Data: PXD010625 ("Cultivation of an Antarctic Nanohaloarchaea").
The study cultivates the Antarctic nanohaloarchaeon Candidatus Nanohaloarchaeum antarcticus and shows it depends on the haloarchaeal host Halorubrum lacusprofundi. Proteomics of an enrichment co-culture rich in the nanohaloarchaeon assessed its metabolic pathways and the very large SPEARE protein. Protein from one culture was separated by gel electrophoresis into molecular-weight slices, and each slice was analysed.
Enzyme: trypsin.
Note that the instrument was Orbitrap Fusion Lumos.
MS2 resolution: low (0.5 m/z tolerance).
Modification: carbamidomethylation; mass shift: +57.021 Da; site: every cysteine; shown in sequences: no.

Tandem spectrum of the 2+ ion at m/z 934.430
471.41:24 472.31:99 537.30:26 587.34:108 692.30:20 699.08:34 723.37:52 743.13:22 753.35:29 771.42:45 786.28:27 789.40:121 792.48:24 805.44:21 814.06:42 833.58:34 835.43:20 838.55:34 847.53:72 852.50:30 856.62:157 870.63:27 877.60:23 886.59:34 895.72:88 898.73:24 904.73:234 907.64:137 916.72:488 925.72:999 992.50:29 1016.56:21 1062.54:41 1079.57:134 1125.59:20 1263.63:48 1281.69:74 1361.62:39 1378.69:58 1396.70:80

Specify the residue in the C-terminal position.
Arginine (R)

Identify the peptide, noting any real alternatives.
LRSDDSDAREGEQSFR, 99%

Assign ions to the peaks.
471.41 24 none
472.31 99 b4
537.30 26 y4
587.34 108 b5
692.30 20 none
699.08 34 y12(2+)
723.37 52 y6
743.13 22 none
753.35 29 none
771.42 45 b7-H2O
786.28 27 none
789.40 121 b7
792.48 24 none
805.44 21 none
814.06 42 none
833.58 34 none
835.43 20 y7-NH3
838.55 34 none
847.53 72 none
852.50 30 y7
856.62 157 none
870.63 27 none
877.60 23 none
886.59 34 none
895.72 88 none
898.73 24 none
904.73 234 none
907.64 137 none
916.72 488 none
925.72 999 precursor-H2O(2+)
992.50 29 none
1016.56 21 b9
1062.54 41 y9-NH3
1079.57 134 y9
1125.59 20 none
1263.63 48 y11-H2O
1281.69 74 y11
1361.62 39 none
1378.69 58 y12-H2O
1396.70 80 y12

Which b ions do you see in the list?
b4, b5, b7 and b9.